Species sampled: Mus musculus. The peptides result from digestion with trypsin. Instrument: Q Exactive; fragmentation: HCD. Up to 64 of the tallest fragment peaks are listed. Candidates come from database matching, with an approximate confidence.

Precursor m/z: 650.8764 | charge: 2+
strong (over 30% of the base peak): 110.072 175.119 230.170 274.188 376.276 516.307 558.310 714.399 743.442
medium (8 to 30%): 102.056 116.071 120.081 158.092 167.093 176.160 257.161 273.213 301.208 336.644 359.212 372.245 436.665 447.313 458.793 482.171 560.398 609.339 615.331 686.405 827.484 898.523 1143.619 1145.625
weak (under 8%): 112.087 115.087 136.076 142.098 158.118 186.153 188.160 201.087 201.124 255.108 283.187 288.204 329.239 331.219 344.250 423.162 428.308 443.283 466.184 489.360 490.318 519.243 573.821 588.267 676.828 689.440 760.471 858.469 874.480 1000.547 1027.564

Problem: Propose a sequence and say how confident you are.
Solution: (tmt)-AAADGVLAEVR
Conf.: 99%

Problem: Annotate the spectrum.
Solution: 175.119 (y1 +R), 274.188 (y2 +V), 743.442 (y7), 858.469 (y8 +D), 1000.547 (y10 +AA), 301.208 (b1 +(tmt)-A), 372.245 (b2 +A), 443.283 (b3 +A), 558.310 (b4 +D), 615.331 (b5 +G), 714.399 (b6 +V), 827.484 (b7 +L), 898.523 (b8 +A), 1027.564 (b9 +E), 158.092 (y1-NH3), 257.161 (y2-NH3), 273.213 (a1), 344.250 (a2), 686.405 (a6), 102.056 (immonium E), 112.087 (immonium R-NH3), 230.170 (whole tag)